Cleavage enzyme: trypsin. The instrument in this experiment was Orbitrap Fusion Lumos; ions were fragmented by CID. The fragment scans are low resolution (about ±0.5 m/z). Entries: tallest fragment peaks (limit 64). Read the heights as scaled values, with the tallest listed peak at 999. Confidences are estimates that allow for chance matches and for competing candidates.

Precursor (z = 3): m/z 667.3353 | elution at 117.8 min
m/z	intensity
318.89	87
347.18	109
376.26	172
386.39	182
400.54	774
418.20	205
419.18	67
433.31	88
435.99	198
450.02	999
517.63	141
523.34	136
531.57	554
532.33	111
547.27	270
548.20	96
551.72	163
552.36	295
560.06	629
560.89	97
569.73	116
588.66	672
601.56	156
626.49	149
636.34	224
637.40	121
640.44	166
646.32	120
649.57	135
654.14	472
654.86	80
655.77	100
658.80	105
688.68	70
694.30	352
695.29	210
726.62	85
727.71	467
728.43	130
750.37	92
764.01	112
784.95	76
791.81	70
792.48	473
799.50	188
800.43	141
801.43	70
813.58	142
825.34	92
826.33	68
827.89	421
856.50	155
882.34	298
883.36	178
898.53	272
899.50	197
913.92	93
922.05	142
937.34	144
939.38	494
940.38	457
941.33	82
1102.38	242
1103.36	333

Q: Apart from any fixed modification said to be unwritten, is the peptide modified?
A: Yes; a TMT 6/10/11-plex tag on the N-terminus.

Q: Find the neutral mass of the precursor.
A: Computed: 1998.984 Da. Method: (m/z − 1.00728) × 3.

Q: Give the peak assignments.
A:
  347.18 y3
  418.20 y4
  547.27 y5
  694.30 y6
  825.34 y7
  882.34 y8
  939.38 y9
  1102.38 y10
  551.72 y10++
  601.56 y11++
  523.34 b3
  636.34 b4
  318.89 b4++
  799.50 b5
  400.54 b5++
  898.53 b6
  450.02 b6++
  531.57 b7++
  560.06 b8++
  588.66 b9++
  654.14 b10++
  727.71 b11++
  791.81 b12++
  827.89 b13++
  913.92 b15++
  419.18 y4 iso1
  548.20 y5 iso1
  637.40 b4 iso1
  695.29 y6 iso1
  883.36 y8 iso1
  899.50 b6 iso1

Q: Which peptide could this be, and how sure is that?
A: [TMT6plex]-HGVLYVYGGMFEAGDR (99%)

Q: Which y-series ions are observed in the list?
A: y3, y4, y5, y6, y7, y8, y9, y10 and y11.